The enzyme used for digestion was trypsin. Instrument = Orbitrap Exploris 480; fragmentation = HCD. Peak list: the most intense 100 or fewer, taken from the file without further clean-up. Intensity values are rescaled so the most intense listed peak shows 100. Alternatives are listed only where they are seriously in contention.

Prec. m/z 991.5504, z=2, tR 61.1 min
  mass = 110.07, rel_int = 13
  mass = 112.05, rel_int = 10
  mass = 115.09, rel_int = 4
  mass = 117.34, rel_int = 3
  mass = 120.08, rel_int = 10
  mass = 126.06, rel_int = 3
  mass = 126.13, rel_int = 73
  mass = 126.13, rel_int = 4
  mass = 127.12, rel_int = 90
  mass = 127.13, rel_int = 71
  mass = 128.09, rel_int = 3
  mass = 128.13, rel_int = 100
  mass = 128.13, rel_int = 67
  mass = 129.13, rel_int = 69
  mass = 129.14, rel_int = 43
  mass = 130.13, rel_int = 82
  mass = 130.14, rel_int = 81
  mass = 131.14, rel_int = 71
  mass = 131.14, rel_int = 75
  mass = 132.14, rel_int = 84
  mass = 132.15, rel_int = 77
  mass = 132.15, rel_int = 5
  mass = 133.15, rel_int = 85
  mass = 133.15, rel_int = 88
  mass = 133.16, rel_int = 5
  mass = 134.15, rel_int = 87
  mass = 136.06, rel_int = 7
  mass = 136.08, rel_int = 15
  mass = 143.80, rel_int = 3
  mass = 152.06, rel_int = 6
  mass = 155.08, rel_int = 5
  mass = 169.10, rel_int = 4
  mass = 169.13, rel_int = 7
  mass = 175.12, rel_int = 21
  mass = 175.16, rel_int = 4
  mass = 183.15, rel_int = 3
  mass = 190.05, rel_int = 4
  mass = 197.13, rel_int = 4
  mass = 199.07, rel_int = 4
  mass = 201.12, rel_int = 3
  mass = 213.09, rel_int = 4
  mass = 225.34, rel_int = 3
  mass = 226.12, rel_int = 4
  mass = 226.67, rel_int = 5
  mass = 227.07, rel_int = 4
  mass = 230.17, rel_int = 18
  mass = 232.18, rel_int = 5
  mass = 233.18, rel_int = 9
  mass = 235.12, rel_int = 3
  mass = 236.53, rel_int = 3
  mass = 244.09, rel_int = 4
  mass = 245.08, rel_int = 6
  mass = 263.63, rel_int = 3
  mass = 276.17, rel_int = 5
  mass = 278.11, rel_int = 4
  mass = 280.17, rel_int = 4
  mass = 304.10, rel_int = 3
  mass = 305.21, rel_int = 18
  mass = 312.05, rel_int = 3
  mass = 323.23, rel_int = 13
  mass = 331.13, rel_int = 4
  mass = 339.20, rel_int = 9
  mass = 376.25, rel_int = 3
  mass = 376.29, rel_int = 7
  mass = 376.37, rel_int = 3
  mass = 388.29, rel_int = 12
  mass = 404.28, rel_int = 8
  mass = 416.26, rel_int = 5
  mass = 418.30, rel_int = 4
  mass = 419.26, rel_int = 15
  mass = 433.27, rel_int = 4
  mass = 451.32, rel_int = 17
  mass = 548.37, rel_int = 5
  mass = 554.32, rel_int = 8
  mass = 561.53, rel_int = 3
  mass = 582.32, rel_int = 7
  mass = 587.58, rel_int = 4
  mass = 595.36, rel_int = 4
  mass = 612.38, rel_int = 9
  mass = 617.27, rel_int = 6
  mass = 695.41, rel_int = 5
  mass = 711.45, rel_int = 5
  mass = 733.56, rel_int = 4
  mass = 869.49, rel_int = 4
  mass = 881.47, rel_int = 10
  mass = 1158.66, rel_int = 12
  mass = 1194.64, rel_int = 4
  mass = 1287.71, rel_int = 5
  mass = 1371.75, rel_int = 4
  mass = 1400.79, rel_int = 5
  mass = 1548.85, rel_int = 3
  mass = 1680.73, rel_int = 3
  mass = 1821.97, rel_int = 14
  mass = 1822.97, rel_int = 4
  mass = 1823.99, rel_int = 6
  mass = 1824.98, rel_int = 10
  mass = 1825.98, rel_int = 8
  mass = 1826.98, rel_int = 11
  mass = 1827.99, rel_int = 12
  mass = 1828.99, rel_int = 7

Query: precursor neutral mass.
1981.086 Da; that is (m/z − 1.00728) times 2.

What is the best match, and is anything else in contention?
- [TMTpro]-NYLEGIYNVPVAAVR, probability 0.99

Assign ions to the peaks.
  126.13 reporter ion
  126.13 reporter ion
  127.12 reporter ion
  127.13 reporter ion
  128.13 reporter ion
  128.13 reporter ion
  129.13 reporter ion
  129.14 reporter ion
  130.13 reporter ion
  130.14 reporter ion
  131.14 reporter ion
  131.14 reporter ion
  132.14 reporter ion
  132.15 reporter ion
  132.15 reporter ion
  133.15 reporter ion
  133.15 reporter ion
  133.16 reporter ion
  134.15 reporter ion
  136.08 Imm-Y
  175.12 y(1)
  305.21 whole tag
  339.20 internal PVAA
  416.26 y(4)
  419.26 b(1)
  554.32 a(2)
  582.32 b(2)
  595.36 y(6)-NH3
  612.38 y(6)
  695.41 b(3)
  711.45 y(7)
  881.47 b(5)
  1158.66 y(11)
  1287.71 y(12)
  1400.79 y(13)
  1548.85 b(11)-H2O

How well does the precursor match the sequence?
The deviation from the calculated m/z of 991.5552 is -4.8 ppm.

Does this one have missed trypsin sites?
No.

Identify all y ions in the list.
y1, y4, y6, y7, y11, y12 and y13.